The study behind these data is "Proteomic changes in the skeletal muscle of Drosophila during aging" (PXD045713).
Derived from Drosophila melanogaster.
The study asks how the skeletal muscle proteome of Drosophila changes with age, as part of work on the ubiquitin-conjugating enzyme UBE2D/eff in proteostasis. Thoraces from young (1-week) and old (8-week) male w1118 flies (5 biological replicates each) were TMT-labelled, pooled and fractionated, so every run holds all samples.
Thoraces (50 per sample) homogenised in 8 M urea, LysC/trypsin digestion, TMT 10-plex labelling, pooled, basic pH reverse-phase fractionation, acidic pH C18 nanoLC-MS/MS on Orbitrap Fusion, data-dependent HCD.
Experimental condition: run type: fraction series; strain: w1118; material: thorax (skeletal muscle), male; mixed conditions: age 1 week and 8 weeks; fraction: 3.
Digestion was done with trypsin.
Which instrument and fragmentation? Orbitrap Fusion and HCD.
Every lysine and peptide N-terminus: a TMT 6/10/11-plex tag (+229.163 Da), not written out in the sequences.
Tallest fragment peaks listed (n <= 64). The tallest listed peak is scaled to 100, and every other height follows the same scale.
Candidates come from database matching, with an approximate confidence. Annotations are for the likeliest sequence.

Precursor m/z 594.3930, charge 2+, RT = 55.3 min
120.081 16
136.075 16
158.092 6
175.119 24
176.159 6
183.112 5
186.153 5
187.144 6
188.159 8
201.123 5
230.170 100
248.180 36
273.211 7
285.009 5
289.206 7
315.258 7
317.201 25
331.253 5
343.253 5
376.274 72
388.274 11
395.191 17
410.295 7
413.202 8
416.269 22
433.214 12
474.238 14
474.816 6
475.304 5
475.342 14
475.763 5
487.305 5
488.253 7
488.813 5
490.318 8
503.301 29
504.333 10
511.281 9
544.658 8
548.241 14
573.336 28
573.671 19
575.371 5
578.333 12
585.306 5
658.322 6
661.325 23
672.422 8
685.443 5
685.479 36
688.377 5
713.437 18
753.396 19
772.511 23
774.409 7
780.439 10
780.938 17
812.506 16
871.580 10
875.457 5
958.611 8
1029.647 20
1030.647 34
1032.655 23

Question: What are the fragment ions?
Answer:
- y1 +K, 376.274
- y2 +V, 475.342
- y4 +PL, 685.479
- y5 +S, 772.511
- y6 +V, 871.580
- b1 +S, 317.201
- b2 +V, 416.269
- b3 +S, 503.301
- b5 +PL, 713.437
- b6 +V, 812.506
- a1, 289.206
- a2, 388.274
- a3, 475.304
- a5, 685.443
- tag ion, 230.170

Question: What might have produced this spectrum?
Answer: SVSPLVK
Assignment confidence: 95%